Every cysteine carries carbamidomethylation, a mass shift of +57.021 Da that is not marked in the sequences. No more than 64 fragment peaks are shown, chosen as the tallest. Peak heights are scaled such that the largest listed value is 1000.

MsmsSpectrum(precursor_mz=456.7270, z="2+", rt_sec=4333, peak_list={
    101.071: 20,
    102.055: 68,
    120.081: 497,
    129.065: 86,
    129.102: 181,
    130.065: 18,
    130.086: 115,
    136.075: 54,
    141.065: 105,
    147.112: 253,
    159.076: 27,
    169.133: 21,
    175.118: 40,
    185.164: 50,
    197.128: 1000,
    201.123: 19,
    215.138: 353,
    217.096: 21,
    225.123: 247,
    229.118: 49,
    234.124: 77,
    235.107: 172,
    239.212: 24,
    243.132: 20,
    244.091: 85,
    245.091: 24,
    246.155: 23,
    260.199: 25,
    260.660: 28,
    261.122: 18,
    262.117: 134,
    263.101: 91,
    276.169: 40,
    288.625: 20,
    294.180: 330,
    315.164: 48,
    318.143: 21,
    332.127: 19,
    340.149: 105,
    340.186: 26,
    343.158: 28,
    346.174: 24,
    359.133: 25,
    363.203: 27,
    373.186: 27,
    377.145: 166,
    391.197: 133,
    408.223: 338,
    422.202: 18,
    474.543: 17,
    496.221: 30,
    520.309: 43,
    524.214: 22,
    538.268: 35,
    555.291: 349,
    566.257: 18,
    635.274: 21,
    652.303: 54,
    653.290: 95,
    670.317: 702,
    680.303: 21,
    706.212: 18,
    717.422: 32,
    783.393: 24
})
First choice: ELDFNFK
P(correct): 99%
Modified residues: none
Mass error: +0.6 ppm
Bond coverage: 5 of 6
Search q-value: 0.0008
Fragment assignments: 102.055 a1, 120.081 imm(F), 129.102 y1-H2O, 130.086 y1-NH3, 147.112 y1, 201.123 internal LD-CO, 215.138 a2, 225.123 b2-H2O, 229.118 internal LD, 234.124 internal FN-CO, 235.107 internal DF-CO, 243.132 b2, 262.117 internal FN, 263.101 internal DF, 276.169 y2-H2O, 294.180 y2, 340.149 b3-H2O, 377.145 internal DFN, 391.197 y3-NH3, 408.223 y3, 524.214 internal DFNF, 538.268 y4-NH3, 555.291 y4, 652.303 y5-H2O, 653.290 y5-NH3, 670.317 y5

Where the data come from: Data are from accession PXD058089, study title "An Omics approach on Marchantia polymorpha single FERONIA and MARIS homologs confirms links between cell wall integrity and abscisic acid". The sample under study is from Marchantia polymorpha. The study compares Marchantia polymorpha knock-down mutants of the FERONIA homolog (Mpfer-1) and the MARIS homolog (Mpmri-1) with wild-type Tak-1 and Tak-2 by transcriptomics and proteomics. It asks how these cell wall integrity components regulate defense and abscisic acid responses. Sample details: run type: fraction series; material: thallus with rhizoids; pooled conditions: Tak-1, Tak-2, Mpfer-1, Mpmri-1; extract: strong cation exchange fractionation; fraction: SCX fraction 5. Enzyme: trypsin. Precursors were fragmented using HCD; instrument: Q Exactive Plus.